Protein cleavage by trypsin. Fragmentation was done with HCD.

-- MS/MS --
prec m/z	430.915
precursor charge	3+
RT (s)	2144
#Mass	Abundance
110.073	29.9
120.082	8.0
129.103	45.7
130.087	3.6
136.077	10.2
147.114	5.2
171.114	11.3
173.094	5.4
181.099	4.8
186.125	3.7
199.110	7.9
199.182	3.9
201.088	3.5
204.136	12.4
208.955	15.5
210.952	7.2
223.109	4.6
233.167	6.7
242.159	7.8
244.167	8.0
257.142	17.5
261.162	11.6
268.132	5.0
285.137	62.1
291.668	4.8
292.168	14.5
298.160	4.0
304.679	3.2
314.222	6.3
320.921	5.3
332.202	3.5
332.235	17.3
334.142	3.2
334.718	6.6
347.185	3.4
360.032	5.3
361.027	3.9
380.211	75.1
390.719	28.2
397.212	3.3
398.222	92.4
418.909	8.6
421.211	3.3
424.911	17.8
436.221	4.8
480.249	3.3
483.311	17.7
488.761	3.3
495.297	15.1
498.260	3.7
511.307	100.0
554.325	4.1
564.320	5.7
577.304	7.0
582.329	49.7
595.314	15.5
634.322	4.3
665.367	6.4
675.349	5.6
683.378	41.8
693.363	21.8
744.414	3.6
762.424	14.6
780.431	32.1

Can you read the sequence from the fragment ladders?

The neutral mass calculated from the precursor m/z 430.915 and charge 3+ is 1289.723 Da.

The y ions, taken from the C-terminus, build up from water plus a proton (19.018):
y1 147.114: +128.096 = K
y2 204.136: +57.022 = G
y3 332.235: +128.099 = K
y4 495.297: +163.062 = Y
y5 582.329: +87.032 = S
y6 683.378: +101.049 = T
y7 780.431: +97.053 = P
Last y ion to whole peptide (MH+): 510.30 = an open gap

Take a proton (1.007) as the start and read the b series from the N-terminus:
b2 285.137: +284.130 = a mass that would fit F + H
b3 398.222: +113.085 = L/I
b4 511.307: +113.085 = L/I

Partial sequence: (284.130 Da)LLPTSYKGK. Any L could be I.

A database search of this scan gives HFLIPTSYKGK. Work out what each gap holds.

Gap 284.130 -> HF (284.127)
Total: 1289.713 Da calculated, 1289.723 Da from the precursor.

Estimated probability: 99%
Interpreted peaks:
y1 147.114
y2 204.136
y3 332.235
y4 495.297
y5 582.329
y5^2+ 291.668
y6 683.378
y7 780.431
y7^2+ 390.719
b2 285.137
b3 398.222
b4 511.307
y1-18 129.103
y1-17 130.087
y2-18 186.125
y3-18 314.222
y5-18 564.320
y6-18 665.367
y7-18 762.424
b3-18 380.211
a2 257.142
a4 483.311
prec-18^3+ 424.911
int. PT-28 171.114
int. PT-18 181.099
int. PT 199.110
int. FL-28 233.167
int. FL 261.162
int. YK 292.168
int. SYKG 436.221
int. TSYK 480.249
int. PTSYK 577.304
int. PTSYKG 634.322
imm. H 110.073
imm. F 120.082
imm. Y 136.077